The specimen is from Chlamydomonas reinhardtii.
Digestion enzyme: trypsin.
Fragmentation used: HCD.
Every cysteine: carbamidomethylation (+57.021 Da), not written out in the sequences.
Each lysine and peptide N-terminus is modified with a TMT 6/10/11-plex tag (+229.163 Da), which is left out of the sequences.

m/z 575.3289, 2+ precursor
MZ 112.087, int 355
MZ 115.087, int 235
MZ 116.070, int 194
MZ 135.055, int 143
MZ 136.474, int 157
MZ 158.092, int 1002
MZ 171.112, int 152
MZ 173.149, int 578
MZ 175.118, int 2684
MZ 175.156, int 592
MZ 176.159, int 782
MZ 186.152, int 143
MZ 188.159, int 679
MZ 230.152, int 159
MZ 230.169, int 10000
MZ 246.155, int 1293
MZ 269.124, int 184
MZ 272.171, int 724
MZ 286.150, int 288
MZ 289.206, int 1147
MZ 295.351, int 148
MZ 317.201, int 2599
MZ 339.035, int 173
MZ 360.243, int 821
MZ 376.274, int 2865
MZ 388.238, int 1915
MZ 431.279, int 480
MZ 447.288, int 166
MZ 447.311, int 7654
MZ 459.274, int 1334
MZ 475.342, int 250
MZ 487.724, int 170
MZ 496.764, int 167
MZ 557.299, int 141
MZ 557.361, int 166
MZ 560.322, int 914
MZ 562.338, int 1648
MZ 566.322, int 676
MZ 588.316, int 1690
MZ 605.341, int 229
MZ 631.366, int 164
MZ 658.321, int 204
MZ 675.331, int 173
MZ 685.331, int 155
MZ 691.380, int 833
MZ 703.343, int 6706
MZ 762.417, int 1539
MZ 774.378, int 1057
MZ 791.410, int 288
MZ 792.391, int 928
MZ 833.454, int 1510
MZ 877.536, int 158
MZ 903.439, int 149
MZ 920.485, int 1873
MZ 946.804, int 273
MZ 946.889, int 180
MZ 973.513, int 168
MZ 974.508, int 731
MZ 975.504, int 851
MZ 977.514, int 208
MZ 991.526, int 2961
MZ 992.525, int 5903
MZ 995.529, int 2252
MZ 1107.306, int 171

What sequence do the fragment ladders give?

The precursor's neutral mass is 1148.643 Da, given m/z 575.3289 and charge 2+.

Take water plus a proton (19.018) as the start and read the y series from the C-terminus:
y1 376.274: +357.256 = K(+229.16)
y2 447.311: +71.037 = A
y3 562.338: +115.027 = D
y4 691.380: +129.042 = E
y5 762.417: +71.037 = A
y6 833.454: +71.037 = A
Gap between the last y ion and the whole peptide (MH+): 316.20 = S with the terminal +229.16

From a start of one proton (1.007), the b ions read from the N-terminal end:
b1 317.201: +316.194 = S with the terminal +229.16
b2 388.238: +71.037 = A
b3 459.274: +71.036 = A
b4 588.316: +129.042 = E
b5 703.343: +115.027 = D
b6 774.378: +71.035 = A
Spacing between the final b ion and MH+ minus water: 357.26 = K(+229.16)

Assigned peptide SAAEDAK, theoretical mass 1148.644 Da.

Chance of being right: 99%
Peak labels:
230.169 → tag ion
289.206 → a1
317.201 → b1
360.243 → a2
376.274 → y1
388.238 → b2
431.279 → a3
447.311 → y2
459.274 → b3
560.322 → a4
562.338 → y3
566.322 → precursor-H2O++
588.316 → b4
685.331 → b5-H2O
691.380 → y4
703.343 → b5
762.417 → y5
774.378 → b6
833.454 → y6